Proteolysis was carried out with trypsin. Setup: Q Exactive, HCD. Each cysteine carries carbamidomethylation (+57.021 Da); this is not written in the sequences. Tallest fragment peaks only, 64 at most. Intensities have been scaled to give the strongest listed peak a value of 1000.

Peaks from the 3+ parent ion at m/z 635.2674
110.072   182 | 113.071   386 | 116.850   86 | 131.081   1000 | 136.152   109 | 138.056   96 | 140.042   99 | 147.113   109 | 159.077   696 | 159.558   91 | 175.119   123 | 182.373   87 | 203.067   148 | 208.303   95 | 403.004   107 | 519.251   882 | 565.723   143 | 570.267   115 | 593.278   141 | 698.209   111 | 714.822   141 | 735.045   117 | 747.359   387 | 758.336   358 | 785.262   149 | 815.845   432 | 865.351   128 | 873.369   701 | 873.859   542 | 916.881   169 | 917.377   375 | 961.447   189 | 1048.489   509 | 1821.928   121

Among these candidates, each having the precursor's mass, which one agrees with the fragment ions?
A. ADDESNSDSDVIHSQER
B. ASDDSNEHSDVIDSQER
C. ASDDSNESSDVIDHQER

The answer is ASDDSNEHSDVIDSQER, option B. Matched b and y ion counts: 5 for A, 13 for B and 9 for C.

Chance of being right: 0.99
Fragment matches: 175.119 (y1); 519.251 (y4); 747.359 (y6); 961.447 (y8); 1048.489 (y9); 593.278 (y10^2); 714.822 (y12^2); 758.336 (y13^2); 815.845 (y14^2); 873.369 (y15^2); 916.881 (y16^2); 159.077 (b2); 865.351 (b16^2); 131.081 (a2); 203.067 (internal SD); 110.072 (immonium H)